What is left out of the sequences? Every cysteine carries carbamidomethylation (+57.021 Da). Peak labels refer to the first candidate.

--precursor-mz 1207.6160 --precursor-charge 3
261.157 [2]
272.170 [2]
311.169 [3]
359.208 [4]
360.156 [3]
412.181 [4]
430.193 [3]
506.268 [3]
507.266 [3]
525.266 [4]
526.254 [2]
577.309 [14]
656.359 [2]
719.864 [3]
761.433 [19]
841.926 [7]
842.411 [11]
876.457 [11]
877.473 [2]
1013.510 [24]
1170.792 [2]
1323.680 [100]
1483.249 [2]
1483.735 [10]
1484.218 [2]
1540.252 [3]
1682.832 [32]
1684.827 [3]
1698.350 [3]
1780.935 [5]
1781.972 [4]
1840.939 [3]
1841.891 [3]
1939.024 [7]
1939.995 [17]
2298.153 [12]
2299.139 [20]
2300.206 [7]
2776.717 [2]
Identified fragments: 272.170: y_2, 359.208: y_3, 506.268: y_4, 577.309: y_5, 761.433: y_7, 876.457: y_8, 1013.510: y_9, 507.266: y_9++, 1323.680: y_12, 719.864: y_13++, 1682.832: y_15, 841.926: y_15++, 1939.995: y_18, 1483.249: y_28++, 430.193: b_4, 656.359: b_6, 1780.935: b_17, 1939.024: b_19, 2298.153: b_22, 412.181: b_4-H2O, 525.266: b_5-H2O, 526.254: b_5-NH3, 311.169: int. PNV, 360.156: int. PFD, 2299.139: b_22 M+1
Assignment: NIDSLLSSEGVRPIEAVGTPFDPNVHDAIAFSPR (0.90)
Modifications: none; Theoretical neutral mass: 3619.8271 Da; Precursor error: -0.2 ppm; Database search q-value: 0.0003; Residues whose order the peaks leave open: N1-S4, S7-A16, G18-T19, P20-F21, P23-V25, A28-I29, P33-R34

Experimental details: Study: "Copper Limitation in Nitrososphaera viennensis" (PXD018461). Sample species: Nitrososphaera viennensis EN76. The study examines how the soil ammonia-oxidizing archaeon Nitrososphaera viennensis responds to copper limitation induced by the chelator TETA. Transcriptomics compared copper-limited and copper-replete cultures. Proteomics covered only two copper-limited cultures harvested on day 13, with no control proteomes. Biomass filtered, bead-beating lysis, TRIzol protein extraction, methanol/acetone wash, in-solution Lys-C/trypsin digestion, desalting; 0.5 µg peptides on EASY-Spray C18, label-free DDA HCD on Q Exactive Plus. Protease for the digest: trypsin. Recorded on Q Exactive Plus. These are deconvoluted peaks, so an ion of higher charge, the precursor included, can appear at its 1+ m/z.